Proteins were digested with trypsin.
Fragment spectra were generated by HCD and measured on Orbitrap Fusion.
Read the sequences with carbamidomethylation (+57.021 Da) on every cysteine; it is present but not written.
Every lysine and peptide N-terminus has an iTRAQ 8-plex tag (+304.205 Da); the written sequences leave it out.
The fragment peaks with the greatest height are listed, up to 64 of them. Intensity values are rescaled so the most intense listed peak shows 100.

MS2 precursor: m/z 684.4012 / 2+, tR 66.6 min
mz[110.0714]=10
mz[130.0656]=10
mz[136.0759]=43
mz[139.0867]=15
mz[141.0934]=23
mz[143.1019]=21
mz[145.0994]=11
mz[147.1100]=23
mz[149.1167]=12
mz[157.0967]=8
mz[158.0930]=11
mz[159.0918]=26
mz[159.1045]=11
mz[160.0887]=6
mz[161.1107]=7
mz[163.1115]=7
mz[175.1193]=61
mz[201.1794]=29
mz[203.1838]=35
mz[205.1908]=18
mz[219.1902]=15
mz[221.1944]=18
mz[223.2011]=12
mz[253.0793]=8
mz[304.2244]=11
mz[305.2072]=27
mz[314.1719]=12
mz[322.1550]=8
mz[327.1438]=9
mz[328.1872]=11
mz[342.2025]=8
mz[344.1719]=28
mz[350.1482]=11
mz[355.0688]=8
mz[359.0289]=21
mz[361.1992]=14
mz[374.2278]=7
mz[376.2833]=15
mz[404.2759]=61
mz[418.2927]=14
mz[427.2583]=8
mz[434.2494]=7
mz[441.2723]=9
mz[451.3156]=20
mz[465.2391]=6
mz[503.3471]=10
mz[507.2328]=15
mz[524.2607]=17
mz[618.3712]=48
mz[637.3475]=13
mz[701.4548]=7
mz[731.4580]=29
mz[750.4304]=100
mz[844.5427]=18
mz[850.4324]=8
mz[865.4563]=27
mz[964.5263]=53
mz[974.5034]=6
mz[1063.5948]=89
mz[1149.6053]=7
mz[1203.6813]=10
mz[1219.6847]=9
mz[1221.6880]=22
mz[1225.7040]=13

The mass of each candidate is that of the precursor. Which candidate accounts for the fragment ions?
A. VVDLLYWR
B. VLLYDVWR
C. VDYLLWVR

A fits best. Compare the matched b and y ions: 12 for A, 4 for B and 3 for C.

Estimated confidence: 99%
Fragment annotation: 750.43 y5, 175.12 y1, 404.28 b1, 964.53 y7, 618.37 b3, 136.08 imm. Y, 731.46 b4, 344.17 y2-NH3, 865.46 y6, 159.09 imm. W, 844.54 b5, 524.26 y3, 376.28 a1, 507.23 y3-NH3, 361.20 y2, 637.35 y4, 158.09 y1-NH3, 350.15 int. YW, 328.19 int. VDL, 503.35 b2, 441.27 int. VDLL, 322.16 int. YW-CO, 342.20 int. DLL